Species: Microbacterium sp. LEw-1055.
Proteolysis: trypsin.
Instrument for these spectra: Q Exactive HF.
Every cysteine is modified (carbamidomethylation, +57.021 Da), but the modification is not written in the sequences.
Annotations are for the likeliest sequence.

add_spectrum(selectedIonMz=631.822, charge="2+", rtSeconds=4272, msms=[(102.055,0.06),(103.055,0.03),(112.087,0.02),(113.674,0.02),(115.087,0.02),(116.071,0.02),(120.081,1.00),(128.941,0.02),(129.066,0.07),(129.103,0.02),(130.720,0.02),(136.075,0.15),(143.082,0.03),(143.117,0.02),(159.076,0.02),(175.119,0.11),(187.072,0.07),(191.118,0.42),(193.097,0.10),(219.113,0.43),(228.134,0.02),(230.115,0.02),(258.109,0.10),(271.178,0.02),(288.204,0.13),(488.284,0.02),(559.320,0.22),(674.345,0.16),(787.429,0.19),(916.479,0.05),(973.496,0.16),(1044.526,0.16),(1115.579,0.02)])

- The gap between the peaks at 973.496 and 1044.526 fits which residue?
  The gap equals 71.030 and corresponds to alanine (A), which has a residue mass of 71.037.

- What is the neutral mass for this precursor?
  Taking the proton mass 1.00728 off the m/z and then multiplying by 2 gives 1261.629 Da.

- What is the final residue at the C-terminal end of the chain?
  Arginine, i.e. R.

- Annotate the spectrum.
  {"175.119": "y1 +R", "288.204": "y2 +L", "488.284": "y4 +AE", "559.320": "y5 +A", "674.345": "y6 +D", "787.429": "y7 +L", "916.479": "y8 +E", "973.496": "y9 +G", "1044.526": "y10 +A", "1115.579": "y11 +A", "219.113": "b2 +FA", "271.178": "y2-NH3", "191.118": "a2", "115.087": "int. AA-CO", "129.066": "int. AG", "143.082": "int. AA", "159.076": "int. GE-CO", "187.072": "int. GE", "258.109": "int. AGE", "102.055": "immonium E", "112.087": "immonium R-NH3", "120.081": "immonium F"}

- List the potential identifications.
  FAAGELDAAELR (confidence 0.99)

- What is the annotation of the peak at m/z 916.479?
  The signal at m/z 916.479 corresponds to y8, namely the last 8 residues (ELDAAELR), charge 1+.

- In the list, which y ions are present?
  y1, y2, y4, y5, y6, y7, y8, y9, y10 and y11.

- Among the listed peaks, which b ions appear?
  b2.

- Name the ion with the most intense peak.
  m/z 120.081 is labelled immonium F, which refers to the immonium ion of phenylalanine.